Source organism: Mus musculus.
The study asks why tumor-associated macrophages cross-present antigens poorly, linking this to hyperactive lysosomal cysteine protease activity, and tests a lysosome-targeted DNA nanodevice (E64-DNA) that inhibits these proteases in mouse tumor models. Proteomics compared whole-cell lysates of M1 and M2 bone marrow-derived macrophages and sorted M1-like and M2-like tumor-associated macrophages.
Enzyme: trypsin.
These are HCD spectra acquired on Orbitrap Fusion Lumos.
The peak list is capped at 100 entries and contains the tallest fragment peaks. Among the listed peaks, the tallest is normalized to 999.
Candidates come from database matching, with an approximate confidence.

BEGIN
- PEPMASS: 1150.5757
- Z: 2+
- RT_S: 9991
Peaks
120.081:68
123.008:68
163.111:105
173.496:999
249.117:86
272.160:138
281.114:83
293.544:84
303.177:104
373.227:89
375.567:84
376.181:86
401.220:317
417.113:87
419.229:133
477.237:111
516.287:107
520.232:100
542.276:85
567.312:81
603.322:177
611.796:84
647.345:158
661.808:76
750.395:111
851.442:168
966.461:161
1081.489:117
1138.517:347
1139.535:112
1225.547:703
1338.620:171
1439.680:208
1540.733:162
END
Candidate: AVTFIDLTTLSGDDTFSNVQR (99%)
Modifications: none; Theoretical neutral mass: 2299.1332 Da; Share of listed intensity explained: 60%; Bonds covered: 15 of 20; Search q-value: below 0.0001; From protein: Deoxyribose-phosphate aldolase (Dera, Q91YP3); Protein positions: 50-70; Taxon: Mus musculus; Observed mass: 2299.137 Da; Order not fixed by the main ion series: A1-T3, I5-D6, N18-V19, Q20-R21
Interpreted peaks: [(303.177, "y2 +QR"), (516.287, "y4 +NV"), (603.322, "y5 +S"), (750.395, "y6 +F"), (851.442, "y7 +T"), (966.461, "y8 +D"), (1081.489, "y9 +D"), (1138.517, "y10 +G"), (1225.547, "y11 +S"), (1338.620, "y12 +L"), (1439.680, "y13 +T"), (1540.733, "y14 +T"), (272.160, "b3 +AVT"), (419.229, "b4 +F"), (647.345, "b6 +ID"), (401.220, "b4-18"), (477.237, "TFID internal"), (120.081, "F immonium")]